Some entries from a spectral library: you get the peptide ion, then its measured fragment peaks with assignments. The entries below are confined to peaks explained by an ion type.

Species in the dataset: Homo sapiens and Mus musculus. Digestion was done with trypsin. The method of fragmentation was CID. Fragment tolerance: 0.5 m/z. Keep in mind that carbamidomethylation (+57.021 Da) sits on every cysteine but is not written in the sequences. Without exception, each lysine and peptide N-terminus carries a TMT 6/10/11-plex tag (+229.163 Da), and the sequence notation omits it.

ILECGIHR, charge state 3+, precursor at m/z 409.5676
- 175.06; 24 = y1
- 241.50; 5 = y4++
- 312.11; 41 = y2
- 321.59; 49 = y5++
- 343.17; 25 = b1
- 373.15; 14 = b4++
- 401.80; 9 = b5++
- 403.54; 100 = precursor-H2O+++
- 428.23; 9 = a2
- 456.17; 34 = b2
- 482.12; 46 = y4
- 526.73; 21 = b7++
- 585.28; 60 = b3
- 586.47; 11 = b3 M+1
- 642.13; 18 = y5
- 643.22; 5 = y5 M+1
Confidence in the match: 99%

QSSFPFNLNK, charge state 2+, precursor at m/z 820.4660
- 330.20; 17 = a1
- 358.07; 62 = b1
- 376.20; 19 = y1
- 490.08; 15 = y2
- 514.15; 12 = b3-H2O
- 532.18; 37 = b3
- 533.14; 14 = b3 M+1
- 603.24; 23 = y3
- 661.18; 16 = b4-H2O
- 679.26; 59 = b4
- 717.43; 19 = y4
- 776.38; 14 = b5
- 811.14; 37 = precursor-H2O++
- 961.38; 100 = y6
- 962.19; 35 = y6 M+1
- 1037.40; 14 = b7
- 1108.41; 24 = y7
- 1109.32; 12 = y7 M+1
- 1195.46; 15 = y8
- 1265.44; 17 = y9-NH3
Confidence in the match: 99%